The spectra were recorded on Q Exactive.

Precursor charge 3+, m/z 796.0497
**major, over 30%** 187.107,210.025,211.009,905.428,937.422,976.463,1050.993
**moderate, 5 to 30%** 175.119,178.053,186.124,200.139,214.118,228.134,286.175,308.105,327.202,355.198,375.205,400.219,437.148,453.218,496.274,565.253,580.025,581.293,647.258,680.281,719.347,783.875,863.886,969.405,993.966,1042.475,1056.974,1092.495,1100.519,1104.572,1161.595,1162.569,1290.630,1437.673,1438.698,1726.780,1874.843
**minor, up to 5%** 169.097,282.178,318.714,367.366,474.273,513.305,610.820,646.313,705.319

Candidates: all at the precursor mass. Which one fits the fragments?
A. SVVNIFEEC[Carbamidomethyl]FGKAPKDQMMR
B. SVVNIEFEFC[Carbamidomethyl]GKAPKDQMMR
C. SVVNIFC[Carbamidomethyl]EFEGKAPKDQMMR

Candidate C. Matches among the b and y ions: 19 for A, 17 for B and 23 for C.

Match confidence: 99%
Explained peaks: [(175.119, "y1"), (565.253, "y4"), (680.281, "y5"), (905.428, "y7"), (453.218, "y7^2"), (976.463, "y8"), (1104.572, "y9"), (1161.595, "y10"), (581.293, "y10^2"), (1290.630, "y11"), (1437.673, "y12"), (719.347, "y12^2"), (783.875, "y13^2"), (1726.780, "y14"), (863.886, "y14^2"), (937.422, "y15^2"), (993.966, "y16^2"), (1050.993, "y17^2"), (1100.519, "y18^2"), (187.107, "b2"), (286.175, "b3"), (400.219, "b4"), (513.305, "b5"), (1042.475, "y17-17^2"), (169.097, "b2-18"), (496.274, "b5-17"), (186.124, "internal-GK"), (200.139, "internal-KA"), (214.118, "internal-VN"), (228.134, "internal-NI"), (308.105, "internal-FC[Carbamidomethyl]"), (327.202, "internal-VNI"), (375.205, "internal-NIF"), (437.148, "internal-FC[Carbamidomethyl]E"), (474.273, "internal-VNIF"), (1438.698, "y12+i")]